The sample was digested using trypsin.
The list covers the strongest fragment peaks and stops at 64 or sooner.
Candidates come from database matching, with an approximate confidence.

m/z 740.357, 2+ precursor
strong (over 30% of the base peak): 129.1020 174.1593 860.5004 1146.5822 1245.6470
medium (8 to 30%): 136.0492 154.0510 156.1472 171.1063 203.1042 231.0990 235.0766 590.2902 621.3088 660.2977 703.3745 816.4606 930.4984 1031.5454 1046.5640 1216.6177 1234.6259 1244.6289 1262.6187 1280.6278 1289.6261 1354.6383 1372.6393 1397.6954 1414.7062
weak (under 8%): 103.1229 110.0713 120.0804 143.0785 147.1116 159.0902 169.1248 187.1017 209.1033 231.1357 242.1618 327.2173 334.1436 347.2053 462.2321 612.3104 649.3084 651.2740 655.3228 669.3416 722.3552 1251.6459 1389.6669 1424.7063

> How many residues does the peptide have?
A total of 13 residues.

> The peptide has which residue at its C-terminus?
R = arginine.

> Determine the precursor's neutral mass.
A neutral mass of 1478.699 Da follows from (m/z − 1.00728) × 2.

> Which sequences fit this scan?
SM(ox)VDTNLLQDATR [0.99]

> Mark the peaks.
235.0766 (b2), 334.1436 (b3), 347.2053 (y3), 462.2321 (y4), 590.2902 (y5), 703.3745 (y6), 816.4606 (y7), 930.4984 (y8), 1031.5454 (y9), 1146.5822 (y10), 1245.6470 (y11)

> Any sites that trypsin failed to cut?
None were missed.

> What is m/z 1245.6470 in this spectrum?
m/z 1245.6470 is identified as y11, representing the last 11 residues (VDTNLLQDATR), charge 1+.

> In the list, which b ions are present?
b2 and b3.